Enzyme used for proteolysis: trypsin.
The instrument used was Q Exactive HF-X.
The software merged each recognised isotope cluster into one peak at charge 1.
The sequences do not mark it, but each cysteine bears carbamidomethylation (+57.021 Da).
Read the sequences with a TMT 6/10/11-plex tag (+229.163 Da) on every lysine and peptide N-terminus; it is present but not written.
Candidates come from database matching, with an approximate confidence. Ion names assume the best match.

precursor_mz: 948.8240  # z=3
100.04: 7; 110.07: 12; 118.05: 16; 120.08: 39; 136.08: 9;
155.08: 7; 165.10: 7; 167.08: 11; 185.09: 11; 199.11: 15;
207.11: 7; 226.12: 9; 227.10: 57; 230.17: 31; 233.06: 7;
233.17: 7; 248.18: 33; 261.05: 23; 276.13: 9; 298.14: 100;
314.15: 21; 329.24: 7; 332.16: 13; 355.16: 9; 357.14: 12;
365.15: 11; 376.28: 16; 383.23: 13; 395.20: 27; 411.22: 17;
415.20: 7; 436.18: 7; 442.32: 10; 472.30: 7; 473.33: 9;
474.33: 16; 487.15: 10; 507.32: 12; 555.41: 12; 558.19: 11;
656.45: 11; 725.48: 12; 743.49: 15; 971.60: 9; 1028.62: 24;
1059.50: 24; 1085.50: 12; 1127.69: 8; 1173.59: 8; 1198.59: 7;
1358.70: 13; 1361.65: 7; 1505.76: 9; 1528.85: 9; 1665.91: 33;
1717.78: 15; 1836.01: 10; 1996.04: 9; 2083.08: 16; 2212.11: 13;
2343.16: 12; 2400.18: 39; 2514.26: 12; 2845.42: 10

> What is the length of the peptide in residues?
A total of 24 residues.

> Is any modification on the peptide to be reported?
No, there is none to report.

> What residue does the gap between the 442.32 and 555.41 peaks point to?
Gap: 113.09 | Match: leucine or isoleucine (L/I) | Residue mass: 113.08

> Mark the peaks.
mz,ion
136.08,imm. Y
230.17,whole tag
329.24,b1
395.20,y3
442.32,b2
555.41,b3
656.45,b4
725.48,b5-H2O
743.49,b5
971.60,b7
1028.62,b8
1085.50,y9
1127.69,b9
1198.59,y10
1361.65,y11
1717.78,y15

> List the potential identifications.
VILTSIDGVPGSDYINANYIDGYR
Estimated probability: 0.99
Competing matches: none in contention

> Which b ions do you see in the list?
b1, b2, b3, b4, b5, b7, b8 and b9.

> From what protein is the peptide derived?
Receptor-type tyrosine-protein phosphatase F (PTPRF, P10586), residues 1392 to 1415.